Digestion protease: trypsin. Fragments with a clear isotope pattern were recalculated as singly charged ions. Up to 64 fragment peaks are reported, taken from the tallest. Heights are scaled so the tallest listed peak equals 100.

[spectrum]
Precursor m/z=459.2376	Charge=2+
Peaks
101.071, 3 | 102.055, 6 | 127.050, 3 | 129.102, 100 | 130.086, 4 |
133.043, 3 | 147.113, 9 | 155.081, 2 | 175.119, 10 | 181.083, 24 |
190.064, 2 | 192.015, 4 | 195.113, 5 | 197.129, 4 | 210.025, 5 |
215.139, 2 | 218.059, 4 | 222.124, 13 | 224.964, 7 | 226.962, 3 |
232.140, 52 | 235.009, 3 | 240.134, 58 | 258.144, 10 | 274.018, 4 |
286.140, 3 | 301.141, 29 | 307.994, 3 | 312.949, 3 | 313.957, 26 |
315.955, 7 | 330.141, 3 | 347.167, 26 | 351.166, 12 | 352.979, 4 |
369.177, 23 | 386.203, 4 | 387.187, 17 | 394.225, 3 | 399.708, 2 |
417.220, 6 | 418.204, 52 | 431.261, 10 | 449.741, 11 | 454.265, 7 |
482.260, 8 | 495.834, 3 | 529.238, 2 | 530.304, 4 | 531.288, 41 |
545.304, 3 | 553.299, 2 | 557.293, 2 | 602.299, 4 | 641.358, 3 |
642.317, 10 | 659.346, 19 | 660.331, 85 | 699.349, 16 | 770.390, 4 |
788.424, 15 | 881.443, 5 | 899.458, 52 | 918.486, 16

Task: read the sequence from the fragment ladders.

A neutral mass of 916.461 Da follows from the precursor at m/z 459.2376 with charge 2+.

y ions, from the C-terminus, starting at water plus a proton (19.018):
y1 175.119: +156.101 = R
y2 232.140: +57.021 = G
y3 347.167: +115.027 = a mass that would fit D
y4 418.204: +71.037 = A
y5 531.288: +113.084 = L/I
y6 660.331: +129.043 = E
y7 788.424: +128.093 = K
Subtract the last y ion from the whole peptide (MH+): 129.04 = E

From the N-terminus, the b series, with one proton (1.007) as its origin:
b2 258.144: +257.137 = a gap that may be E + K, or R + T (this step gives no order)
b3 387.187: +129.043 = E

These singly charged ions give only part of the sequence: EKELA[115.027 Da]GR. L is written for L/I.

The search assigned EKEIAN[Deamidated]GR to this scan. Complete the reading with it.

N[Deamidated] accounts for the 115.027 gap (calc. 115.027).
Calculated mass 916.461 Da; observed 916.461 Da.

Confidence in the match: confident, 99%
Marked peaks: 660.331 (y6+), 240.134 (b2-H2O+), 232.140 (y2+), 418.204 (y4+), 531.288 (y5+), 347.167 (y3+), 369.177 (b3-H2O+), 387.187 (b3+), 788.424 (y7+), 175.119 (y1+), 258.144 (b2+), 642.317 (y6-H2O+), 482.260 (b4-H2O+), 102.055 (a1+), 386.203 (y7-NH3++), 330.141 (y3-NH3+), 553.299 (b5-H2O+)